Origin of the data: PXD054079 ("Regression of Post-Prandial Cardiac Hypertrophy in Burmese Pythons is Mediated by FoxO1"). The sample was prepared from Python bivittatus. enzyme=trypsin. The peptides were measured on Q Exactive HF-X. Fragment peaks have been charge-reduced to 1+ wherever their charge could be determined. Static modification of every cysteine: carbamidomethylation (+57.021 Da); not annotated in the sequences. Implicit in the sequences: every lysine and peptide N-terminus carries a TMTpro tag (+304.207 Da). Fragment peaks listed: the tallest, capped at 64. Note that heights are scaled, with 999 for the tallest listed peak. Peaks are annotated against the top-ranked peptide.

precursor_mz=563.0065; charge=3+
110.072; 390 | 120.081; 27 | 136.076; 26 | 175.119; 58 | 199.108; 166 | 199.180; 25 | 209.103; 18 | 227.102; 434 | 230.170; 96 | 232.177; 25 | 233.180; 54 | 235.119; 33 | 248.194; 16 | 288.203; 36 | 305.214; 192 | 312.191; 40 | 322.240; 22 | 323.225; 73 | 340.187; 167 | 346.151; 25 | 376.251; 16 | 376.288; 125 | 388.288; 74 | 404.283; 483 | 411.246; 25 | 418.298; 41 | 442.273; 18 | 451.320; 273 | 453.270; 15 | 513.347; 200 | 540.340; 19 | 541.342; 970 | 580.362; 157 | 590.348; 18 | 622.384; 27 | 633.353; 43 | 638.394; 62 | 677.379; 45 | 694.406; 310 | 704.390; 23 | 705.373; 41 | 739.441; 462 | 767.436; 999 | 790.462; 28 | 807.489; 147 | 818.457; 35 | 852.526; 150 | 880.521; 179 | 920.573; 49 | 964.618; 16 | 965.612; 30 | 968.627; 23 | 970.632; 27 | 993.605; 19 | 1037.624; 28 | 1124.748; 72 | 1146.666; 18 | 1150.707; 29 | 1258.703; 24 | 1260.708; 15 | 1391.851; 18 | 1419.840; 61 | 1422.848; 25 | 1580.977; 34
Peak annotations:
* 451.320 = y1+ +K
* 580.362 = y2+ +E
* 694.406 = y3+ +N
* 807.489 = y4+ +I
* 920.573 = y5+ +I
* 1146.666 = y7+ +PE
* 404.283 = b1+ +V
* 541.342 = b2+ +H
* 638.394 = b3+ +P
* 767.436 = b4+ +E
* 880.521 = b5+ +I
* 993.605 = b6+ +I
* 677.379 = y3-NH3+
* 790.462 = y4-NH3+
* 376.288 = a1+
* 513.347 = a2+
* 739.441 = a4+
* 852.526 = a5+
* 965.612 = a6+
* 199.108 = int. PE-CO
* 227.102 = int. PE
* 235.119 = int. HP
* 340.187 = int. PEI
* 453.270 = int. PEII
* 110.072 = H immonium
* 305.214 = intact tag
Peptide: VHPEIINEK, 0.99
Modified residues: only the fixed ones
Mass error: +0.9 ppm
Protein: Thioredoxin domain-containing protein 12 (TXNDC12, A0A9F5IPQ4)
Residues: 123-131
Protein's organism: Python bivittatus
Measured neutral mass: 1685.998 Da
Stretches of unproven order: none